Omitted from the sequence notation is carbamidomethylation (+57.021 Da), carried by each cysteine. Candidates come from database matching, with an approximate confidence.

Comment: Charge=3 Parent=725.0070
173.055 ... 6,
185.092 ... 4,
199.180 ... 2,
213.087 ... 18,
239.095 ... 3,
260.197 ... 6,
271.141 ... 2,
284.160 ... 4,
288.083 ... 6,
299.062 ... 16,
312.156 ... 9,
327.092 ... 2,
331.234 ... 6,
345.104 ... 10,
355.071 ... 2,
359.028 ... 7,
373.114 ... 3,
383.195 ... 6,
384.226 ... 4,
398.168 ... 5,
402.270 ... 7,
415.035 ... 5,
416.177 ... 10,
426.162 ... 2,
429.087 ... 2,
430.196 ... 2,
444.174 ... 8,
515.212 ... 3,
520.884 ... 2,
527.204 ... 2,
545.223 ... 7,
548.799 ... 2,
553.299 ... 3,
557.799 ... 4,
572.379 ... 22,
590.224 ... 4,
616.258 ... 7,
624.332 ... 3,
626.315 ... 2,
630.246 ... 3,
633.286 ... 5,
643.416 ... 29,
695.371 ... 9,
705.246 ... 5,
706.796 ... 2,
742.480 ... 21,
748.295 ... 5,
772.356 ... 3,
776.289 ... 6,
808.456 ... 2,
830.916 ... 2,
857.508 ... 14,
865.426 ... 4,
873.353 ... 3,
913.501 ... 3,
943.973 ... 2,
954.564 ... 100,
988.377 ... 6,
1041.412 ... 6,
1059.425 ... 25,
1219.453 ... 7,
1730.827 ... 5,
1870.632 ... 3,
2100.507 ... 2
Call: DGDGVADKDDACPDVAGLAALK
Reliability: 0.99
PTMs: only the fixed ones
Formula: C89H145N25O36S
Error: -0.6 ppm
Share of listed intensity explained: 72%
Neutral mass: 2171.999 Da
Order not fixed by the main ion series: D1-G2, K8-D9, G17-L18, L21-K22
Assigned peaks:
173.055 ... 6 [b2],
185.092 ... 4 [internal-PD-CO],
199.180 ... 2 [?],
213.087 ... 18 [internal-PD],
239.095 ... 3 [?],
260.197 ... 6 [y2],
271.141 ... 2 [?],
284.160 ... 4 [?],
288.083 ... 6 [b3],
299.062 ... 16 [?],
312.156 ... 9 [internal-PDV],
327.092 ... 2 [b4-H2O],
331.234 ... 6 [y3],
345.104 ... 10 [b4],
355.071 ... 2 [?],
359.028 ... 7 [?],
373.114 ... 3 [?],
383.195 ... 6 [internal-PDVA],
384.226 ... 4 [?],
398.168 ... 5 [?],
402.270 ... 7 [y4],
415.035 ... 5 [?],
416.177 ... 10 [a5],
426.162 ... 2 [b5-H2O],
429.087 ... 2 [?],
430.196 ... 2 [internal-ADKD],
444.174 ... 8 [b5],
515.212 ... 3 [b6],
520.884 ... 2 [?],
527.204 ... 2 [?],
545.223 ... 7 [?],
548.799 ... 2 [y11-H2O++],
553.299 ... 3 [internal-PDVAGL],
557.799 ... 4 [y11++],
572.379 ... 22 [y6],
590.224 ... 4 [?],
616.258 ... 7 [?],
624.332 ... 3 [?],
626.315 ... 2 [?],
630.246 ... 3 [b7],
633.286 ... 5 [?],
643.416 ... 29 [y7],
695.371 ... 9 [?],
705.246 ... 5 [?],
706.796 ... 2 [?],
742.480 ... 21 [y8],
748.295 ... 5 [?],
772.356 ... 3 [?],
776.289 ... 6 [?],
808.456 ... 2 [?],
830.916 ... 2 [?],
857.508 ... 14 [y9],
865.426 ... 4 [y17++],
873.353 ... 3 [b9],
913.501 ... 3 [?],
943.973 ... 2 [?],
954.564 ... 100 [y10],
988.377 ... 6 [b10],
1041.412 ... 6 [b11-H2O],
1059.425 ... 25 [b11],
1219.453 ... 7 [b12],
1730.827 ... 5 [?],
1870.632 ... 3 [?],
2100.507 ... 2 [?]

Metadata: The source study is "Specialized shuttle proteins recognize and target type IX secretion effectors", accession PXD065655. Biological source: Flavobacterium johnsoniae. Cells cross-linked with DSSO, lysed in DDM, anti-GFP agarose pull-down, short SDS-PAGE stacking, in-gel trypsin digest; nanoLC C18 50 cm, Q Exactive Plus, data-dependent top-10 HCD, label-free quantification. Conditions of this sample: strain: CJ1827 (streptomycin-resistant derivative of ATCC 17061); material: cell lysate; medium: Casitone Yeast Extract (CYE); extract: anti-GFP co-immunoprecipitation after DSSO cross-linking. The protease here was trypsin. Instrument = Q Exactive Plus. Multiply charged fragments may be listed at their singly charged m/z, since the data were charge-deconvoluted.